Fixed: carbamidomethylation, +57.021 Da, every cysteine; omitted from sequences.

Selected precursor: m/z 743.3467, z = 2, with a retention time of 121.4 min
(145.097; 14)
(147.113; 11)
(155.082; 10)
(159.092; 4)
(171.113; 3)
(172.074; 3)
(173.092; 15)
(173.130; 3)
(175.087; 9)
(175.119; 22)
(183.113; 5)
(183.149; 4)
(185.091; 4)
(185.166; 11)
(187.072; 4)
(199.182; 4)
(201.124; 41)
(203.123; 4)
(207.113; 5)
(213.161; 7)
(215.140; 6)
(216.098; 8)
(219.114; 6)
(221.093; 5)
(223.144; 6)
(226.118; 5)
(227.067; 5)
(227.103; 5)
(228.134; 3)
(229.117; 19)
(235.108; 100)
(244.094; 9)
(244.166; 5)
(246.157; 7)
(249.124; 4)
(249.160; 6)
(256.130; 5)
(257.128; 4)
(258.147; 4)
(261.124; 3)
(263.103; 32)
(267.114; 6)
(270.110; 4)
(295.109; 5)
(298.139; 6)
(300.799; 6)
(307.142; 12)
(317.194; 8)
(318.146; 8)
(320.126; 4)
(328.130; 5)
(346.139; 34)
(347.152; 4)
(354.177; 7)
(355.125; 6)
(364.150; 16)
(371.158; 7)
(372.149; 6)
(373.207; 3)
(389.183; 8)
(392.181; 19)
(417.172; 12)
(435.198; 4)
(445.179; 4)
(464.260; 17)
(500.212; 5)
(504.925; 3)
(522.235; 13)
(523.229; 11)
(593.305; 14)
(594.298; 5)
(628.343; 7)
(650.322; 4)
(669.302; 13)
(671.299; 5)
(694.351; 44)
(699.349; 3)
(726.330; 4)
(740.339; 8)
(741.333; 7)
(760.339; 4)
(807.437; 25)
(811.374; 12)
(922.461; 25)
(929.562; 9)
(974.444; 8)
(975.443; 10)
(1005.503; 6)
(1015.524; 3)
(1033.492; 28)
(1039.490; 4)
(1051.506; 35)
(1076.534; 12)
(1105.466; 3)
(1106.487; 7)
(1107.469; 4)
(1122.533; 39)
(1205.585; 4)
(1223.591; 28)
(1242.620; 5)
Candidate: DFTAT[Formyl]DLTEFAAR
Probability correct: 0.90
Close rivals: none found
Modified residues: formylation on T5
Chemical formula: C65H96N16O24
Mass error: +0.3 ppm
Share of listed intensity explained: 57%
Bonds covered: 11 of 12
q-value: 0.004
Protein's organism: Rattus norvegicus
Measured neutral mass: 1484.679 Da
Peaks accounted for: 145.10 internal-TA-CO | 155.08 internal-TA-H2O | 173.09 internal-TA | 175.12 y1 | 201.12 internal-DL-CO | 215.14 internal-LT | 219.11 internal-FA | 229.12 internal-DL | 235.11 a2 | 246.16 y2 | 249.12 internal-FT | 263.10 b2 | 317.19 y3 | 346.14 b3-H2O | 364.15 b3 | 417.17 b4-H2O | 464.26 y4 | 593.31 y5 | 694.35 y6 | 807.44 y7 | 922.46 y8 | 1033.49 y9-H2O | 1051.51 y9 | 1122.53 y10 | 1205.59 y11-H2O | 1223.59 y11

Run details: The biological source of the sample is Rattus norvegicus. The sample: strain: Sprague-Dawley; material: liver; treatment: none (standard diet alone); dose: 0 mg/kg body weight; medium: standard diet; time: 12 weeks. Digestion of the proteins employed trypsin. The instrument in this experiment was Q Exactive; ions were fragmented by HCD.